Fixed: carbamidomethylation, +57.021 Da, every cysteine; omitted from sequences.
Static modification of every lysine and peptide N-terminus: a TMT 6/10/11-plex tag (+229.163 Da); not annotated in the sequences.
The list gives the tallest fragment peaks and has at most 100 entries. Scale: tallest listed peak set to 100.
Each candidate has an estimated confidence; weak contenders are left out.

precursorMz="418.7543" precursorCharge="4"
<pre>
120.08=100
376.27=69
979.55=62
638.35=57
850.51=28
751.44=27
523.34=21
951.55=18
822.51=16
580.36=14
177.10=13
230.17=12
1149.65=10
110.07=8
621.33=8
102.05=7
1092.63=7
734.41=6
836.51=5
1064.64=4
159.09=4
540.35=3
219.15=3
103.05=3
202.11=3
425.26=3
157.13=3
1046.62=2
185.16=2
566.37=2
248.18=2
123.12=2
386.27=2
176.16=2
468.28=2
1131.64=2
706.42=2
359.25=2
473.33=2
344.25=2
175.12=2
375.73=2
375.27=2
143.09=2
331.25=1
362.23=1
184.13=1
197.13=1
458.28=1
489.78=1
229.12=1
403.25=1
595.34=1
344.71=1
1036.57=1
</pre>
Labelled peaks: 120.08 -> Imm-F; 376.27 -> y1; 979.55 -> b6; 638.35 -> b3; 850.51 -> b5; 751.44 -> b4; 523.34 -> y2; 951.55 -> a6; 822.51 -> a5; 580.36 -> y3; 230.17 -> cleaved tag; 1149.65 -> b8; 110.07 -> Imm-H; 621.33 -> b3-NH3; 102.05 -> Imm-E; 1092.63 -> b7; 734.41 -> b4-NH3; 1064.64 -> a7; 386.27 -> b1; 1131.64 -> b8-H2O; 359.25 -> y1-NH3; 229.12 -> int(DL)
Top candidate: RHDLVELGFK
P(correct): 99%
Modifications: only the fixed ones
Precursor mass error: +0.4 ppm
Cleavages seen: 8 of 9
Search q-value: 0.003
Protein: RNA helicase aquarius (NEMVEDRAFT_v1g172247, A7SMW5)
Position in protein: 1016-1025
Species: Nematostella vectensis
Precursor neutral mass: 1670.988 Da
Order not fixed by the main ion series: H2-D3

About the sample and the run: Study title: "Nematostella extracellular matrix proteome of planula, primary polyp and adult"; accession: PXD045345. Organism(s): Nematostella vectensis. The sample: material: decellularized mesoglea (extracellular matrix). Enzymatic digestion was performed using trypsin. For these measurements the instrument was Q Exactive.